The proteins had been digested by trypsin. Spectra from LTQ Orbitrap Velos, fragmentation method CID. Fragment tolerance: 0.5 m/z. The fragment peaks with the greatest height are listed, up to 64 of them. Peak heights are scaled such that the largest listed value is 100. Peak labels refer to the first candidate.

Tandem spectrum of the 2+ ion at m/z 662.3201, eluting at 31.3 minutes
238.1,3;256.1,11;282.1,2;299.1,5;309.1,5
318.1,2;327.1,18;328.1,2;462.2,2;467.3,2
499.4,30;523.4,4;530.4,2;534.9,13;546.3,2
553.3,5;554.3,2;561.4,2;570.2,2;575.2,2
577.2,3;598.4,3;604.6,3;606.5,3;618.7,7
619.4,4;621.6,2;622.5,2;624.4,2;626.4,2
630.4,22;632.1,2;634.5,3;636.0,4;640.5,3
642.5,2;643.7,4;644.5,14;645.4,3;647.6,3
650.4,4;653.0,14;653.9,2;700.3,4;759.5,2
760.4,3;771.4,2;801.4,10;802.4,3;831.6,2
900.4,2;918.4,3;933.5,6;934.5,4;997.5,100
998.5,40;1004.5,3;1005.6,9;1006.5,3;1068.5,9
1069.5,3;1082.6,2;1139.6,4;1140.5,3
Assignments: 553.3 -> y5 | 700.3 -> y6 +M[Oxidation] | 801.4 -> y7 +T | 900.4 -> y8 +V | 997.5 -> y9 +P | 499.4 -> y9++ | 1068.5 -> y10 +A | 534.9 -> y10++ | 1139.6 -> y11 +A | 256.1 -> b3 +SPA | 327.1 -> b4 +A | 523.4 -> b6 +PV | 624.4 -> b7 +T | 771.4 -> b8 +M[Oxidation] | 238.1 -> b3-H2O | 299.1 -> a4 | 554.3 -> y5 isotope | 802.4 -> y7 isotope | 998.5 -> y9 isotope | 1069.5 -> y10 isotope | 1140.5 -> y11 isotope
Rank 1: SPAAPVTM[Oxidation]GFSSR
Chance of being right: 99%
Modifications: oxidation on M8 | Chemical formula: C56H90N16O19S | Precursor mass error: -2.4 ppm | Matched intensity: 62% | Backbone bonds with an ion: 7 of 12 | Order taken from the database: S1-P2, G9-R13